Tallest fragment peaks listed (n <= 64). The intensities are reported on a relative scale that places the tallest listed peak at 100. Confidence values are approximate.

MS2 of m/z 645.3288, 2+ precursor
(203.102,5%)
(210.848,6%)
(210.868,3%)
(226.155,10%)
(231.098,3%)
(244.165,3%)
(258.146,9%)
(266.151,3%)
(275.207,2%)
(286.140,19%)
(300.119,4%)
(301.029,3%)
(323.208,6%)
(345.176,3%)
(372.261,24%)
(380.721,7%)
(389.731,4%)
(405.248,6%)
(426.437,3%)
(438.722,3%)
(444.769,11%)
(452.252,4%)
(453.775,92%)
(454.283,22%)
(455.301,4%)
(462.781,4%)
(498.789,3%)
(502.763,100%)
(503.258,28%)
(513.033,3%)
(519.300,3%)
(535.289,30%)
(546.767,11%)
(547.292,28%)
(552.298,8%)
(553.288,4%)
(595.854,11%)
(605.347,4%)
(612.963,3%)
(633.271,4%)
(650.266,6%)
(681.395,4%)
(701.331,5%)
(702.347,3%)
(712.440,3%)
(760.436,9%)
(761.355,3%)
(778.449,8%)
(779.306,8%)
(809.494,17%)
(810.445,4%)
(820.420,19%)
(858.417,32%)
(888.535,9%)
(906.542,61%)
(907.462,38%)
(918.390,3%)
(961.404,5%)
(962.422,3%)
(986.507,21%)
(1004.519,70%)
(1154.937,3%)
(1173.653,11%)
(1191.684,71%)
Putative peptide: GEVPPKET[Phospho]PKK [very high]
Modifications: phosphorylation on T8
Chemical formula: C54H93N14O20P
Calculated monoisotopic mass: 1288.6428 Da
Error: +0.2 ppm
Share of listed intensity explained: 57%
Bonds covered: 5 of 10
From protein: MARCKS-related protein (MARCKSL1, P49006)
Taxon: Homo sapiens
Precursor neutral mass: 1288.643 Da
Stretches of unproven order: G1-E2, P5-T8
Assignments: 226.155 int. PK, 258.146 a3, 275.207 y2, 286.140 b3, 323.208 int. PPK, 372.261 y3, 405.248 y7-H3PO4²⁺, 452.252 int. PPKE, 453.775 y8-H3PO4²⁺, 455.301 y4-H3PO4, 502.763 y8²⁺, 552.298 y9²⁺, 712.440 y6-H3PO4, 761.355 int. PKET[Phospho]PK, 809.494 y7-H3PO4, 820.420 b8-H3PO4, 906.542 y8-H3PO4, 907.462 y7, 918.390 b8, 986.507 y8-H2O, 1004.519 y8

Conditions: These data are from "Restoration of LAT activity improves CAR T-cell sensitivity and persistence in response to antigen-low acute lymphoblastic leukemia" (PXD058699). The biological source of the sample is Homo sapiens. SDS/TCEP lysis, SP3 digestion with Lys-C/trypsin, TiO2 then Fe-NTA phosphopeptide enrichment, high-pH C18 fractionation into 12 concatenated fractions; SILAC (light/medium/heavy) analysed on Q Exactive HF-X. The peptides come from proteins digested with trypsin. Spectrometer: Q Exactive HF-X. The software merged each recognised isotope cluster into one peak at charge 1.